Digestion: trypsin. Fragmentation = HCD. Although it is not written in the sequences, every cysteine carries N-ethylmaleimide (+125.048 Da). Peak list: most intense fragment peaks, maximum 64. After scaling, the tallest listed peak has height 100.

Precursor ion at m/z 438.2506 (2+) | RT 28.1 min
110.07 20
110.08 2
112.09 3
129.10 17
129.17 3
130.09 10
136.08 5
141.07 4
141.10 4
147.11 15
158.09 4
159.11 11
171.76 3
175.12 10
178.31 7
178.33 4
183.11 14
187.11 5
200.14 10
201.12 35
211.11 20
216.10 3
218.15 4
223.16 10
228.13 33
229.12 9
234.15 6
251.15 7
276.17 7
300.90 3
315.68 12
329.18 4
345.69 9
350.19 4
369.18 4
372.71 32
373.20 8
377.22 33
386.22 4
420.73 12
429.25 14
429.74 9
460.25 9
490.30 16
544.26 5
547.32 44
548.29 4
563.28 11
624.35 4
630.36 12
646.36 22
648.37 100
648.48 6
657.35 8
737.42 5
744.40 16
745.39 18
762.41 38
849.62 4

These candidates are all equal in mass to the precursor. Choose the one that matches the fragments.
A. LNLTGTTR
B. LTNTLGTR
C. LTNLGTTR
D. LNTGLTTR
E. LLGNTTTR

LNTGLTTR, candidate D. Number of matched b and y ions: 6 for A, 5 for B, 6 for C, 9 for D and 4 for E.

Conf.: 99%
Interpreted peaks: R-NH3 immonium (112.09), y(1)-NH3 (158.09), y(1) (175.12), a(2) (200.14), b(2)-NH3 (211.11), internal-NT (216.10), b(2) (228.13), y(2) (276.17), y(6)-H2O++ (315.68), b(3) (329.18), b(4)-NH3 (369.18), y(7)-H2O++ (372.71), y(3) (377.22), precursor-H2O++ (429.25), precursor-NH3++ (429.74), y(4) (490.30), y(5) (547.32), y(6)-H2O (630.36), y(6) (648.37), y(7)-H2O (744.40), y(7)-NH3 (745.39), y(7) (762.41)